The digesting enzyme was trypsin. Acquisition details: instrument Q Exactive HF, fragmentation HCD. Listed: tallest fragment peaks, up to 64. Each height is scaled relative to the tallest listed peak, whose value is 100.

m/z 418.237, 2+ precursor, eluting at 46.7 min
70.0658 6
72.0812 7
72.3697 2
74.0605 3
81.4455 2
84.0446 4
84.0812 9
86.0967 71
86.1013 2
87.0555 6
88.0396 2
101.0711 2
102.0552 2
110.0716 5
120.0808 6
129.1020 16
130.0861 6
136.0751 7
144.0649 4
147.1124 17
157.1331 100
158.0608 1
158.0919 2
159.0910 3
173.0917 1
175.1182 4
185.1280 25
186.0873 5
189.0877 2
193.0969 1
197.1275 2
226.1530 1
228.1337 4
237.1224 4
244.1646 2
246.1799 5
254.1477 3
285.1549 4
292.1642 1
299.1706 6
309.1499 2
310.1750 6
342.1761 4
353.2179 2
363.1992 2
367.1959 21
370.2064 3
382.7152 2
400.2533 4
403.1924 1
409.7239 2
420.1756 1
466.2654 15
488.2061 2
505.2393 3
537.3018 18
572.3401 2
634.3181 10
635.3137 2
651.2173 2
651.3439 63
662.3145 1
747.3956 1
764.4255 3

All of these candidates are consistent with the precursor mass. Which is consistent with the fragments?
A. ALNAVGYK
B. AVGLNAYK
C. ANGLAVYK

Candidate A. Looking at matched b and y ions, we get 11 for A, 5 for B and 5 for C.

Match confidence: 99%
What each peak is: imm V at 72.0812, imm K-NH3 at 84.0812, imm L/I at 86.0967, imm N at 87.0555, y1-H2O at 129.1020, y1-NH3 at 130.0861, imm Y at 136.0751, y1 at 147.1124, a2 at 157.1331, internal NA-CO at 158.0919, b2 at 185.1280, internal NA at 186.0873, internal LN at 228.1337, internal NAV at 285.1549, y2-H2O at 292.1642, b3 at 299.1706, y2 at 310.1750, internal NAVG at 342.1761, y3 at 367.1959, b4 at 370.2064, y7²⁺ at 382.7152, precursor-NH3²⁺ at 409.7239, y4 at 466.2654, y5 at 537.3018, y6-NH3 at 634.3181, y6 at 651.3439, y7-NH3 at 747.3956, y7 at 764.4255